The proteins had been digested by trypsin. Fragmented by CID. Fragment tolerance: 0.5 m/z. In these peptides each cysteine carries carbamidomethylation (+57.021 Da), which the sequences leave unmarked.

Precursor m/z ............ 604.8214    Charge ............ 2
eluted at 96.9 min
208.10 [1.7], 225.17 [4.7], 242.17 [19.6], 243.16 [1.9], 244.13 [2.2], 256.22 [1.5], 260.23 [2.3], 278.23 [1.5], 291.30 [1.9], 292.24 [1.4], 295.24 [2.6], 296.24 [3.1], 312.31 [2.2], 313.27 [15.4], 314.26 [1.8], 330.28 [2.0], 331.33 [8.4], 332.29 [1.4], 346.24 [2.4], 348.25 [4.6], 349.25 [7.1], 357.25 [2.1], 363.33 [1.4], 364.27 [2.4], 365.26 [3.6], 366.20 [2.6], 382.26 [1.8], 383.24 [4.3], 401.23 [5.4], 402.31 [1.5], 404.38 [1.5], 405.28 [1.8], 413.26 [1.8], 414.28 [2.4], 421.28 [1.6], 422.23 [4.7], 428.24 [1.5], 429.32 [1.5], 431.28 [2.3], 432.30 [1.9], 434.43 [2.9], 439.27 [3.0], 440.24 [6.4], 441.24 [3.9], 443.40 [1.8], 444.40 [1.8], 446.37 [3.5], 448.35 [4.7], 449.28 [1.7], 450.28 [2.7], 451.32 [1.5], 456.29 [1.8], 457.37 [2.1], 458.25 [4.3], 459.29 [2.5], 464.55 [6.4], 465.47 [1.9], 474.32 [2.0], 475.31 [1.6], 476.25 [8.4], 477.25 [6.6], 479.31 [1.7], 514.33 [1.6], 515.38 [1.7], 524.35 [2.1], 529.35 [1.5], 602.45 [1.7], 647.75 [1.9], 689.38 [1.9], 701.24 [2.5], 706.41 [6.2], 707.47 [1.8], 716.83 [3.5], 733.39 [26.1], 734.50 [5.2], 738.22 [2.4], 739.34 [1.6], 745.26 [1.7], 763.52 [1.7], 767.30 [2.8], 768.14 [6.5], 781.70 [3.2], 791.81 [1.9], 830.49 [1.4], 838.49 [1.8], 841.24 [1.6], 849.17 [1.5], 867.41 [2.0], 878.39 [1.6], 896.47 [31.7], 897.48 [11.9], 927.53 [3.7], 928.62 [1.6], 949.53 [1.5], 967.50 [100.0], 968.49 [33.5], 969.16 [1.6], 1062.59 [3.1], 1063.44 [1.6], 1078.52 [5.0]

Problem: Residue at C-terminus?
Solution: K, lysine.

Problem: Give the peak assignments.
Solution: y2 +LK (260.23), y3 +A (331.33), y4 +D (446.37), y7 +MVG (733.39), y8 +Y (896.47), y9 +A (967.50), b2 +LQ (242.17), b4 +AY (476.25), b6 +MV (706.41), b10 (1062.59), y10-NH3 (1078.52), b2-NH3 (225.17), b3-H2O (295.24), b3-NH3 (296.24), b4-H2O (458.25), a4 (448.35), b3 or y3-H2O (313.27), b6 isotope (707.47), y7 isotope (734.50), y8 isotope (897.48), y9 isotope (968.49), b10 isotope (1063.44)

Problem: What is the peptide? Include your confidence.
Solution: LQAYMVGDALK (prob. 0.99)

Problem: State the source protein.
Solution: Hydroxymethylbilane synthase (B9G79_02245, A0A1Z3N4S7, Bdellovibrio bacteriovorus), residues 15 to 25 (shared; other genes: 1).

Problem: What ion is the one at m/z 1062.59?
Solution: Ion: b10. m/z: 1062.59. Corresponds to the first 10 residues (LQAYMVGDAL), charge 1+.

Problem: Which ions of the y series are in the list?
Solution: y2, y3, y4, y7, y8 and y9.